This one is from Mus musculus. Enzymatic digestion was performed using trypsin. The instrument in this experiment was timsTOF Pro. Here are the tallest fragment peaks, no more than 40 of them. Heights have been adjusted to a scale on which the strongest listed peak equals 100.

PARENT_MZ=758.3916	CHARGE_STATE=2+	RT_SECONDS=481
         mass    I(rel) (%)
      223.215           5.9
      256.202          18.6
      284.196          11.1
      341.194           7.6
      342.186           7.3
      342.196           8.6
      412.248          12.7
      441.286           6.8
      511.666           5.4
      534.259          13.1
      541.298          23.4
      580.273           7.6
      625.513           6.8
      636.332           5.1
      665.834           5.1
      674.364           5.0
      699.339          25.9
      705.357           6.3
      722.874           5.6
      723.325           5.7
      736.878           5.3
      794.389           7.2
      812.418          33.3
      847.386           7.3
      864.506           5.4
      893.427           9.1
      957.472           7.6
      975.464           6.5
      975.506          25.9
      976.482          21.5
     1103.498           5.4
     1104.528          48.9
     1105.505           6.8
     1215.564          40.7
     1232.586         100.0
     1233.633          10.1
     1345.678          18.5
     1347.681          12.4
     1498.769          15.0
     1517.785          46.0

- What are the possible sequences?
  (cam)-ILQEYITQEGHK - 85%; other - 15%

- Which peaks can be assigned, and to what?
  1232.586 [y(10)]; 1104.528 [y(9)]; 1215.564 [y(10)-NH3]; 812.418 [y(7)]; 975.506 [y(8)]; 699.339 [y(6)]; 541.298 [b(4)]; 256.202 [a(2)]; 1345.678 [y(11)]; 412.248 [b(3)]; 284.196 [b(2)]; 341.194 [y(3)]; 580.273 [y(5)-H2O]; 957.472 [y(8)-H2O]

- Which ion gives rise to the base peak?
  You are looking at y(10) at m/z 1232.586, which corresponds to the last 10 residues (QEYITQEGHK), charge 1+.